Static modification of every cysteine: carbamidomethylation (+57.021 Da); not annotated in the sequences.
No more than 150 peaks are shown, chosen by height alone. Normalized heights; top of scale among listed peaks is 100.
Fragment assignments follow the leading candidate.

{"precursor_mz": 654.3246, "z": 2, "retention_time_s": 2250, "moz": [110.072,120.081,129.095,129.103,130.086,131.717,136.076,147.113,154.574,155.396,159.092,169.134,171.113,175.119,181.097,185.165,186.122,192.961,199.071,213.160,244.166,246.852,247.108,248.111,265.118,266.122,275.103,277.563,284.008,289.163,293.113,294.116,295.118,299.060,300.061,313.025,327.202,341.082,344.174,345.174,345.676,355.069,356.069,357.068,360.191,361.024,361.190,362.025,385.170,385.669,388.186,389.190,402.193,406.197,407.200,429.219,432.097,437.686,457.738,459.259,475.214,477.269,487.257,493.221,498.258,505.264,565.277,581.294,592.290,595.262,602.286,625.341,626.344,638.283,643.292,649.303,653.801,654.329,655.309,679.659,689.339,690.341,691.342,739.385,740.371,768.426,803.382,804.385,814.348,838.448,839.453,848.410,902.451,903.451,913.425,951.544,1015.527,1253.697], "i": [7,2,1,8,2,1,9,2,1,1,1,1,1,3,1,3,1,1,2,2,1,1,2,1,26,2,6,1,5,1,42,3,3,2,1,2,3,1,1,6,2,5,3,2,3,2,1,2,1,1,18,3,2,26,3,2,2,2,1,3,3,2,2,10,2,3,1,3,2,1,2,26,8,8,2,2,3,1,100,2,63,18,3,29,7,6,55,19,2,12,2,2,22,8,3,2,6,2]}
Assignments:
- y1 +R, 175.119
- y2 +N, 289.163
- y4 +GM(+15.99), 493.221
- y5 +V, 592.290
- y6 +P, 689.339
- y6 2+, 345.174
- y7 +N, 803.382
- y7 2+, 402.193
- y8 +V, 902.451
- y9 +L, 1015.527
- b2 +EY, 293.113
- b3 +L, 406.197
- b4 +V, 505.264
- y4-CH4SO, 429.219
- y6-CH4SO, 625.341
- y7-CH4SO, 739.385
- y8-CH4SO, 838.448
- y10-NH3 2+, 581.294
- b2-H2O, 275.103
- b3-H2O, 388.186
- b4-H2O, 487.257
- b5-NH3, 602.286
- a2, 265.118
- a4, 477.269
- internal LV-CO, 185.165
- internal LV, 213.160
- internal LVN, 327.202
- immonium Y, 136.076
- a2 isotope, 266.122
- b2 isotope, 294.116
- y6 2+ isotope, 345.676
- b3-H2O isotope, 389.190
- b3 isotope, 407.200
- y6-CH4SO isotope, 626.344
- y6 isotope, 690.341
- y6 2nd isotope, 691.342
- y7 isotope, 804.385
- y8-CH4SO isotope, 839.453
- y8 isotope, 903.451
First choice: EYLVNPVGM(+15.99)NR
Probability correct: 0.99
Monoisotopic mass: 1306.6340 Da | Share of listed intensity explained: 66% | From protein: Sex comb on midleg-like protein 4 (SCML4, Q8N228)

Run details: Sample origin: Homo sapiens. Fragmentation used: HCD.